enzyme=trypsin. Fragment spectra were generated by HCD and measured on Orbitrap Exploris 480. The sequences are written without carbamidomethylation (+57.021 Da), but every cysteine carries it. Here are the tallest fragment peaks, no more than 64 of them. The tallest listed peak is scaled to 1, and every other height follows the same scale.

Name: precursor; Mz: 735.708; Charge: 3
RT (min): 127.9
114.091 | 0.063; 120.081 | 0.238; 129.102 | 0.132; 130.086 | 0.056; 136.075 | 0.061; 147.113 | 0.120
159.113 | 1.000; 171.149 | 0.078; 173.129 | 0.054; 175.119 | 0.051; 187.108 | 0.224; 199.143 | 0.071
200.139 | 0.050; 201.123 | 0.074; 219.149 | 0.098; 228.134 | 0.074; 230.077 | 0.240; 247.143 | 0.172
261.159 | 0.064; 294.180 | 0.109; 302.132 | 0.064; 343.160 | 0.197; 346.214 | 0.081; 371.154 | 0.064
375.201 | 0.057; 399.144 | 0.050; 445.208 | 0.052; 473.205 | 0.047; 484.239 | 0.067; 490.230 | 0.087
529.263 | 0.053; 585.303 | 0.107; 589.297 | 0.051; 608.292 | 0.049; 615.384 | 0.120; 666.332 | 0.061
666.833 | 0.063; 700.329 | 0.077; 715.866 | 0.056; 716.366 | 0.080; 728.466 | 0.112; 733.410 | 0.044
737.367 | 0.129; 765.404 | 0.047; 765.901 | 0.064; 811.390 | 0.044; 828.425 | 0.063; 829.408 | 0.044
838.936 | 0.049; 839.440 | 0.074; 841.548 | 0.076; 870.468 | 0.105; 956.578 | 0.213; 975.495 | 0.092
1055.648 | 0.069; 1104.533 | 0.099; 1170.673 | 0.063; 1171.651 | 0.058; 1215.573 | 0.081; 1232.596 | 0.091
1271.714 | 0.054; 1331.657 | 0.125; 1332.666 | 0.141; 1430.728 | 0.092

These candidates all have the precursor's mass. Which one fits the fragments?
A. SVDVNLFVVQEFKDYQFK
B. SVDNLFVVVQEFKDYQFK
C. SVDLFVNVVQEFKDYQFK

Option B.

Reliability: very strong, 99%
Labelled peaks: 147.113 (y1), 294.180 (y2), 585.303 (y4), 700.329 (y5), 828.425 (y6), 975.495 (y7), 1104.533 (y8), 1232.596 (y9), 1331.657 (y10), 666.332 (y10^2+), 1430.728 (y11), 715.866 (y11^2+), 765.404 (y12^2+), 838.936 (y13^2+), 187.108 (b2), 302.132 (b3), 529.263 (b5), 129.102 (y1-H2O), 130.086 (y1-NH3), 811.390 (y6-NH3), 1215.573 (y9-NH3), 608.292 (y9-NH3^2+), 399.144 (b4-NH3), 159.113 (a2), 171.149 (internal VV-CO), 199.143 (internal VV), 200.139 (internal NL-CO), 219.149 (internal FV-CO), 228.134 (internal NL), 230.077 (internal DN), 247.143 (internal FV), 261.159 (internal LF), 343.160 (internal DNL), 346.214 (internal FVV), 375.201 (internal NLF), 490.230 (internal DNLF), 120.081 (F immonium), 136.075 (Y immonium), 666.833 (y10^2+ 13C), 716.366 (y11^2+ 13C), 765.901 (y12^2+ 13C), 839.440 (y13^2+ 13C), 1332.666 (y10 13C)